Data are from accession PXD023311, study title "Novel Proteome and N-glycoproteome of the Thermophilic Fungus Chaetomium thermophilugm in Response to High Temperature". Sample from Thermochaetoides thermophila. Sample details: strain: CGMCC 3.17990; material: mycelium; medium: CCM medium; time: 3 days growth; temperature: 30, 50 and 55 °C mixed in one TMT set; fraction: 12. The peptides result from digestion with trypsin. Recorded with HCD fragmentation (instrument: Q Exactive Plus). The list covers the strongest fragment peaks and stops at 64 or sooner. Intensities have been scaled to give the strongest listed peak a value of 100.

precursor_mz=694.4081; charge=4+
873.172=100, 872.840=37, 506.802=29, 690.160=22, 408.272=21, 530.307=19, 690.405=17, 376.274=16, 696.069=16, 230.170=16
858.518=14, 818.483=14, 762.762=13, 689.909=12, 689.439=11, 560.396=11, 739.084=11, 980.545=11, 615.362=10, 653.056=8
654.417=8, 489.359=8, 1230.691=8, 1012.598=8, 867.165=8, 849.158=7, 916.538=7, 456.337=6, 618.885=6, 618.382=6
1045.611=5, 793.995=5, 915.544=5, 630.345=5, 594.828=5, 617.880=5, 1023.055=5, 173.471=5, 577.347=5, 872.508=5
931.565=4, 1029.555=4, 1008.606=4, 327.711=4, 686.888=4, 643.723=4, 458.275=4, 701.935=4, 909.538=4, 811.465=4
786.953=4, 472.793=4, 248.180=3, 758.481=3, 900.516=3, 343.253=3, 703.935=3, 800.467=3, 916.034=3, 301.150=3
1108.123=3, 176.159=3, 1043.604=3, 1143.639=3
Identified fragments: 376.274 -> y1, 489.359 -> y2, 560.396 -> y3, 689.439 -> y4, 818.483 -> y5, 931.565 -> y6, 1045.611 -> y7, 701.935 -> y8^2, 758.481 -> y9^2, 793.995 -> y10^2, 858.518 -> y11^2, 916.034 -> y12^2, 980.545 -> y13^2, 811.465 -> y15^3, 343.253 -> b1, 408.272 -> b3^2, 472.793 -> b4^2, 530.307 -> b5^2, 594.828 -> b6^2, 630.345 -> b7^2, 686.888 -> b8^2, 577.347 -> b9^3, 615.362 -> b10^3, 653.056 -> b11^3, 1043.604 -> b12^2, 696.069 -> b12^3, 1108.123 -> b13^2, 739.084 -> b13^3, 1143.639 -> b14^2, 762.762 -> b14^3, 1029.555 -> y14-NH3^2, 689.909 -> parent-H2O^4, 690.160 -> parent-NH3^4, 230.170 -> intact tag, 690.405 -> parent-NH3^4 13C, 916.538 -> y12^2 13C
Interpretation: [+229.1629]-LK[+229.1629]DEDEALK[+229.1629]NLEEAIK[+229.1629]
ID confidence: fairly high, 90%
Modified residues: a TMT 6/10/11-plex tag on the N-terminus, a TMT 6/10/11-plex tag on K2, a TMT 6/10/11-plex tag on K9 and a TMT 6/10/11-plex tag on K16
Theoretical neutral mass: 2773.6249 Da
Precursor mass error: -7.8 ppm
Backbone bonds with an ion: 14 of 15
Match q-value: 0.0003
Protein: peptidylprolyl isomerase (CTHT_0046150, G0S9J9)
Measured neutral mass: 2773.603 Da
Order not fixed by the main ion series: K2-D3